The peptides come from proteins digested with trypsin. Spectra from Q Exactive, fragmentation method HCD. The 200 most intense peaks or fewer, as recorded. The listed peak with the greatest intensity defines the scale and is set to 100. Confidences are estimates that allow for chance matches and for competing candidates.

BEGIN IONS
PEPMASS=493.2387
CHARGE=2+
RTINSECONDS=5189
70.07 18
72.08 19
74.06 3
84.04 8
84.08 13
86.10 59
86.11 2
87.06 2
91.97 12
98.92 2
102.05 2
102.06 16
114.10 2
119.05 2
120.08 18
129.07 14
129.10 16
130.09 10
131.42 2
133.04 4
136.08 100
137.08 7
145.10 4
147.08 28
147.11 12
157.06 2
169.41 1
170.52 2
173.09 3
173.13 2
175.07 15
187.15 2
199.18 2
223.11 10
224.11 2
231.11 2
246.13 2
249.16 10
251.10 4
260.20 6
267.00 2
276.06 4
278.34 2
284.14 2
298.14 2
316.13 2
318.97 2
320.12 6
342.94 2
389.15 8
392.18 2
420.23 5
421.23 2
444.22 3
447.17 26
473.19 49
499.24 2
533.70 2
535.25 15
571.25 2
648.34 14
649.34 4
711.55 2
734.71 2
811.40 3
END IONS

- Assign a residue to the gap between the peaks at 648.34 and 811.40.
  A residue mass of 163.06, that of tyrosine (Y), matches the observed gap of 163.06.

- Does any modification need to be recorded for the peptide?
  Yes, the peptide bears carbamidomethylation on C6.

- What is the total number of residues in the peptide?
  8 residues.

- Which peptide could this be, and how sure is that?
  SSYLDC(+57.02)IK (confidence 99%)

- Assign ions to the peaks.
  immonium K-NH3 (84.08); immonium L/I (86.10); y1-H2O+ (129.10); y1-NH3+ (130.09); immonium C(cam) (133.04); immonium Y (136.08); immonium Y 13C (137.08); a2+ (147.08); y1+ (147.11); b2-H2O+ (157.06); b2+ (175.07); internal SY-CO (223.11); internal SY-CO 13C (224.11); internal SY (251.10); y2+ (260.20); internal DC(+57.02) (276.06); b3-H2O+ (320.12); internal LDC(+57.02) (389.15); internal YLD (392.18); y3+ (420.23); y3+ 13C (421.23); y4+ (535.25); y5+ (648.34); y5+ 13C (649.34); y6+ (811.40)

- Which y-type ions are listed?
  y1, y2, y3, y4, y5 and y6.

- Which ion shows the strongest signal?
  Ion immonium Y is the peak at m/z 136.08: the immonium ion of tyrosine.